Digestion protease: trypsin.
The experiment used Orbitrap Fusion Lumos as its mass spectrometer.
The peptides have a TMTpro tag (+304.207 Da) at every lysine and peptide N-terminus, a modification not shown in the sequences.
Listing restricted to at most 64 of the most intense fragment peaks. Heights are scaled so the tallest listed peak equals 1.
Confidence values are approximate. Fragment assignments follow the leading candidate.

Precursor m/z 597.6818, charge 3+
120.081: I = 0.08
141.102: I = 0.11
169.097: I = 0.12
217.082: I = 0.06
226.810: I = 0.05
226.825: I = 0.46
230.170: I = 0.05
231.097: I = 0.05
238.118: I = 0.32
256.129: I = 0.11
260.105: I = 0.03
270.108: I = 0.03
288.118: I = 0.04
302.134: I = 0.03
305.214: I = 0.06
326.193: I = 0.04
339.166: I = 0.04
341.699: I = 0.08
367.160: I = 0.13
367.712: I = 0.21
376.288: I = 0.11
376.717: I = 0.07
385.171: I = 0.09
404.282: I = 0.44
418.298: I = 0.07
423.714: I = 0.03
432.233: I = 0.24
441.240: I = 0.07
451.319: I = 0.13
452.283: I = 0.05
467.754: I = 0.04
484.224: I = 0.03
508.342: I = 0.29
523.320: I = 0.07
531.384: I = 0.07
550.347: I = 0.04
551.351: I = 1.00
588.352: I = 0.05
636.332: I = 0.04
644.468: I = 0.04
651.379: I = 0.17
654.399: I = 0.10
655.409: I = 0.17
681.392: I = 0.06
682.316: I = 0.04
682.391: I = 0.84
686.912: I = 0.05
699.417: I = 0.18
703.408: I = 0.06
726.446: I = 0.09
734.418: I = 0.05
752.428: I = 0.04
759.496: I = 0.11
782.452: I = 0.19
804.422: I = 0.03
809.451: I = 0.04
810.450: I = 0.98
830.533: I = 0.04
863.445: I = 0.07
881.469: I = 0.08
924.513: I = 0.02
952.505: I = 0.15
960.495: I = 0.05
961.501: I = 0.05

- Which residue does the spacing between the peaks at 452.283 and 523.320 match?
  The gap is 71.037, which matches alanine (A), residue mass 71.037.

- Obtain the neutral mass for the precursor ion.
  That works out to 1790.024 Da: (m/z − 1.00728) × 3.

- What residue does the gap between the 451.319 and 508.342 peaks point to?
  A residue mass of 57.021, that of glycine (G), matches the observed gap of 57.023.

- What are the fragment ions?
  451.319 = y1 +K | 508.342 = y2 +G | 655.409 = y3 +F | 726.446 = y4 +A | 452.283 = b1 +F | 523.320 = b2 +A | 651.379 = b3 +Q | 752.428 = b4 +T | 881.469 = b5 +E | 952.505 = b6 +A | 734.418 = b4-18 | 924.513 = a6 | 120.081 = immonium F | 305.214 = intact tag

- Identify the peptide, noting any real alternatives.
  FAQTEALAFGK
How sure: confident, 99%

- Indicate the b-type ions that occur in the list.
  b1, b2, b3, b4, b5 and b6.

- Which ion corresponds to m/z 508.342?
  The peak at m/z 508.342 is assigned to y2, which represents the last 2 residues (GK), charge 1+.